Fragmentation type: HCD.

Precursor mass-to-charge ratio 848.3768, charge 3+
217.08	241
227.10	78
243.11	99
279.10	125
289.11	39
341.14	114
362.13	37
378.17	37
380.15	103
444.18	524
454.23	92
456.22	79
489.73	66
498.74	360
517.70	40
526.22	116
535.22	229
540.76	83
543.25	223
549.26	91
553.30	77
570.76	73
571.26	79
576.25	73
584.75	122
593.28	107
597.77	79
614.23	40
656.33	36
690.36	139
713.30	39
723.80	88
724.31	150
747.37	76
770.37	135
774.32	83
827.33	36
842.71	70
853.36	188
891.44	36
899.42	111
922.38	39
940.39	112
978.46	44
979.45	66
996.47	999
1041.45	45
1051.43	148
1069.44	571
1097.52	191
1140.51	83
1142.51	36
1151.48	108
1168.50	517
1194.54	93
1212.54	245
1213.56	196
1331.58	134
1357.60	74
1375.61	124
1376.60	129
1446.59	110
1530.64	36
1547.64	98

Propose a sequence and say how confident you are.
NQNVHMESEVYDTPENIVHGSGS
Confidence: 0.99

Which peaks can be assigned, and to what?
217.08 (int ES), 227.10 (int PE), 243.11 (b2), 279.10 (int YD), 289.11 (y4-18), 341.14 (int PEN), 362.13 (int YDT-18), 378.17 (int VYD), 380.15 (int YDT), 444.18 (y5), 454.23 (int PENI), 456.22 (b4), 489.73 (y10-18(2+)), 498.74 (y10(2+)), 526.22 (b9-18(2+)), 535.22 (b9(2+)), 543.25 (y6), 549.26 (y11(2+)), 553.30 (int PENIV), 576.25 (b5-17), 584.75 (b10(2+)), 593.28 (b5), 597.77 (y12-18(2+)), 656.33 (y7), 690.36 (int PENIVH), 723.80 (b12(2+)), 724.31 (b6), 770.37 (y8), 774.32 (b13(2+)), 853.36 (b7), 899.42 (y9), 922.38 (b8-18), 940.39 (b8), 978.46 (y10-18), 979.45 (y10-17), 996.47 (y10), 1051.43 (b9-18), 1069.44 (b9), 1097.52 (y11), 1140.51 (a10), 1151.48 (b10-17), 1168.50 (b10), 1194.54 (y12-18), 1212.54 (y12), 1331.58 (b11), 1357.60 (y13-18), 1375.61 (y13), 1376.60 (y13 M+1), 1446.59 (b12), 1547.64 (b13)

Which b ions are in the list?
b2, b4, b5, b6, b7, b8, b9, b10, b11, b12 and b13.

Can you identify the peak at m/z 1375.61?
m/z 1375.61 is due to y13, that is, the last 13 residues (YDTPENIVHGSGS), charge 1+.